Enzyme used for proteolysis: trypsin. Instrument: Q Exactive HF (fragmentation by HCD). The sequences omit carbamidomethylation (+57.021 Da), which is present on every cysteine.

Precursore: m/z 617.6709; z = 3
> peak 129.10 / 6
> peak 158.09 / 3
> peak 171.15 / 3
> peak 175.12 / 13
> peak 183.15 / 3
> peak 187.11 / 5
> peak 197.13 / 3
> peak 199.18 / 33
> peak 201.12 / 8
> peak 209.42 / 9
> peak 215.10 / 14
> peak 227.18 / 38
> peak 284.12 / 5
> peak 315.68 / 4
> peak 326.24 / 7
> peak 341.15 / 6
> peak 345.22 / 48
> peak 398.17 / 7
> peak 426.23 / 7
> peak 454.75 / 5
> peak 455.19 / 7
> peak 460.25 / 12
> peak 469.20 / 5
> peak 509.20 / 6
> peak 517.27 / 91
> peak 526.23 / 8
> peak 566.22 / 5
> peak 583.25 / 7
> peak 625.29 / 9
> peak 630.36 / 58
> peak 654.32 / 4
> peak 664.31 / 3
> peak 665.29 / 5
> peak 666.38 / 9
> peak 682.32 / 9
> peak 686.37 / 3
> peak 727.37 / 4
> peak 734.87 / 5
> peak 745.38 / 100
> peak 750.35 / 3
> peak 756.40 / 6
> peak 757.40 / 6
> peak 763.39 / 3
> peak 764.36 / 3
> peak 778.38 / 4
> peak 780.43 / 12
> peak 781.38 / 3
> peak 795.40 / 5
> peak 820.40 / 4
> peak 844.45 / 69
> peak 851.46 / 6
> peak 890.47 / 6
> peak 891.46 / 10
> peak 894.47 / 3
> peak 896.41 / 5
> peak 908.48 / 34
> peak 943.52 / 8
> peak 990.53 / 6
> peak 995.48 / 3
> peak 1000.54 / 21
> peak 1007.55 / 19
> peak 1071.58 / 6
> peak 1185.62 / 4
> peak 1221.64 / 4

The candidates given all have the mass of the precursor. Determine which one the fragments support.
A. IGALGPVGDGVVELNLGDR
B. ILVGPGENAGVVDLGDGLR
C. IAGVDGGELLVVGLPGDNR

(B)
Matched b and y ions: 4 for A, 22 for B and 1 for C.

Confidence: confident, 99%
Assigned peaks:
175.12 → y1
345.22 → y3
460.25 → y4
517.27 → y5
630.36 → y6
315.68 → y6^2
745.38 → y7
844.45 → y8
943.52 → y9
1000.54 → y10
1071.58 → y11
1185.62 → y12
734.87 → y15^2
763.39 → y16^2
227.18 → b2
326.24 → b3
666.38 → b7
780.43 → b8
851.46 → b9
908.48 → b10
1007.55 → b11
1221.64 → b13
158.09 → y1-17
727.37 → y7-18
890.47 → b10-18
891.46 → b10-17
990.53 → b11-17
199.18 → a2
187.11 → internal VD-28
215.10 → internal VD
284.12 → internal PGE
341.15 → internal GPGE
398.17 → internal PGEN
469.20 → internal PGENA
526.23 → internal PGENAG